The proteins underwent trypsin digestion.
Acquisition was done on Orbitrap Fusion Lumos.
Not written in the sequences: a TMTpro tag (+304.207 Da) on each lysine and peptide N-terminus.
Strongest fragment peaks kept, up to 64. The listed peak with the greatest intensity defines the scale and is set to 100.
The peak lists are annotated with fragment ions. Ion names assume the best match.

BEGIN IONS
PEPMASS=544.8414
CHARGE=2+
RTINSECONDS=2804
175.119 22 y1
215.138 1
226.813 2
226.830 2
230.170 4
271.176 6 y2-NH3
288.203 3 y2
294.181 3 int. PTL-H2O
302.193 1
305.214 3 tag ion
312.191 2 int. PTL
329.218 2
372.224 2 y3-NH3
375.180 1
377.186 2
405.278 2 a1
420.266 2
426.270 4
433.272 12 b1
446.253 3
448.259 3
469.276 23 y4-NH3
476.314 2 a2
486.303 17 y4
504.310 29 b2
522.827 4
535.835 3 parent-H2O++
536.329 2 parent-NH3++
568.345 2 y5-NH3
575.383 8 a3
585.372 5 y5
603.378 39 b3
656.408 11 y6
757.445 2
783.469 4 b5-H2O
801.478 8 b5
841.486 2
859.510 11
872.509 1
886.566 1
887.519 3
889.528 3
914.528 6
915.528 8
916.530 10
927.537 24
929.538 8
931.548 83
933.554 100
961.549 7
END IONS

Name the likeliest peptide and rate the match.
QAVPTLR
Reliability: 0.99

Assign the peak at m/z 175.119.
That peak, m/z 175.119, is y1: the last residue (R), charge 1+.